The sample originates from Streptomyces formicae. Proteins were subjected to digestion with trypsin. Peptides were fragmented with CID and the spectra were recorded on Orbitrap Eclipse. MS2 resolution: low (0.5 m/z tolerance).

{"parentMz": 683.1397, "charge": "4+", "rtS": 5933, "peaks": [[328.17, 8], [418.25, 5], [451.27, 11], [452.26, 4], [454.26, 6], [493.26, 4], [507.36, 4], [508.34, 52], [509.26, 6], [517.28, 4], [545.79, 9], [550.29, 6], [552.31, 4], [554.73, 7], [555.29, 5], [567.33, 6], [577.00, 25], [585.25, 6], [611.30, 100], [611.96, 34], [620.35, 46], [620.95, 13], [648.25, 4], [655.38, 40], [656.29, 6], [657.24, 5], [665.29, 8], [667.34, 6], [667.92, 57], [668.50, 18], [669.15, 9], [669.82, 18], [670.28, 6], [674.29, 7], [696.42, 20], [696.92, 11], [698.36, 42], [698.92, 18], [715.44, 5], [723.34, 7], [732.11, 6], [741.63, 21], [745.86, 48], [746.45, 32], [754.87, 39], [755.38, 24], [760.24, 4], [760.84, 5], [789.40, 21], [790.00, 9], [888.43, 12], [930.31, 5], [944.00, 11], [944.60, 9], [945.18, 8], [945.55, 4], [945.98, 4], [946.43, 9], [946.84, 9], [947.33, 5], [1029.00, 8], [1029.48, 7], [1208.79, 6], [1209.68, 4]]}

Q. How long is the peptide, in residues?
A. A total of 21 residues.

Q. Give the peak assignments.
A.
451.27: y1+
508.34: y2+
655.38: y3+
328.17: y3++
577.00: y8++
620.35: y9++
669.82: y10++
698.36: y11++
754.87: y12++
418.25: b1+
611.30: b9++
667.92: b10++
696.42: b11++
745.86: b12++
789.40: b13++
1029.00: b18-H2O++
452.26: y1+ M+1
509.26: y2+ M+1
656.29: y3+ M+1

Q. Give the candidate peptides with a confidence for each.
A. (tmtpro)-LTYGPASNLLGVSPDLTAFGK(tmtpro)
Confidence in the match: 99%

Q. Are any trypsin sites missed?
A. Zero missed sites.

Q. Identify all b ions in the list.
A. b1, b9, b10, b11, b12 and b13.